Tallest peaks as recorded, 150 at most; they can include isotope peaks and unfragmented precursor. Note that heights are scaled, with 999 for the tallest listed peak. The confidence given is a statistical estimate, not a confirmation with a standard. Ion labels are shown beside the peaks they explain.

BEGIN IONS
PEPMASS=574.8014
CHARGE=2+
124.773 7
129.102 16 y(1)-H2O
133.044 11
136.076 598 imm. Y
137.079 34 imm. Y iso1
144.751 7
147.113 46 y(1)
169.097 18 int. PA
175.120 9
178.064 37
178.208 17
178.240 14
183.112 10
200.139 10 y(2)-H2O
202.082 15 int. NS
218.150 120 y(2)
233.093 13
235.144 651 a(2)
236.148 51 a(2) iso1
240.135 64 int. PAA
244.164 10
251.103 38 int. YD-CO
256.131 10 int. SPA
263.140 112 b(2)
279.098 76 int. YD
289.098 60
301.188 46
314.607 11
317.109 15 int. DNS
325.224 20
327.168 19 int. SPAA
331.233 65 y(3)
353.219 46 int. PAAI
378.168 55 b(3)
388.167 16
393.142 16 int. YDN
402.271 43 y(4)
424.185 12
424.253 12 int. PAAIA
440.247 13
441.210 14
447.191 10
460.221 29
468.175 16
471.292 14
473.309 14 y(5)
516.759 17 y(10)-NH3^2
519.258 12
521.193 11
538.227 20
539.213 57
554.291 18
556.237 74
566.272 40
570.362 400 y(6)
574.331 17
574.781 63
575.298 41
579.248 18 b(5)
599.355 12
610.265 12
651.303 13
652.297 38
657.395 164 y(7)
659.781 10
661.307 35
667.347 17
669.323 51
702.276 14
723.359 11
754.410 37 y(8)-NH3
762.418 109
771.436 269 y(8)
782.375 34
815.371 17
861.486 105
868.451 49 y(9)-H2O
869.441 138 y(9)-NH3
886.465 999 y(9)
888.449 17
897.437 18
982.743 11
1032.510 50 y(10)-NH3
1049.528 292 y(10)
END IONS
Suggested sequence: VYDNSPAAIAK [very strong, 99%]
Theoretical neutral mass: 1147.5873 Da; Mass error: +0.8 ppm; Source protein: Beta-hexosaminidase (LOC113497289, Q8T4N1); Taxon: Trichoplusia ni; Residues whose order the peaks leave open: none

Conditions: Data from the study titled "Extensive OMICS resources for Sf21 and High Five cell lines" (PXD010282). Organisms in this study: Spodoptera frugiperda and Trichoplusia ni. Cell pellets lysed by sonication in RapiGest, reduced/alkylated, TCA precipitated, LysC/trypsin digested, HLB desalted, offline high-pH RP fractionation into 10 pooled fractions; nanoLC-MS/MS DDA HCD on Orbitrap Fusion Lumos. Conditions of this sample: strain: High Five; material: cells; extract: tryptic peptides, high pH reversed-phase prefractionated; method: MaxQuant Andromeda peak list, HCD FTMS. Cleaved with trypsin. Processing: isotope clusters collapsed and converted to charge 1; other peaks left as measured.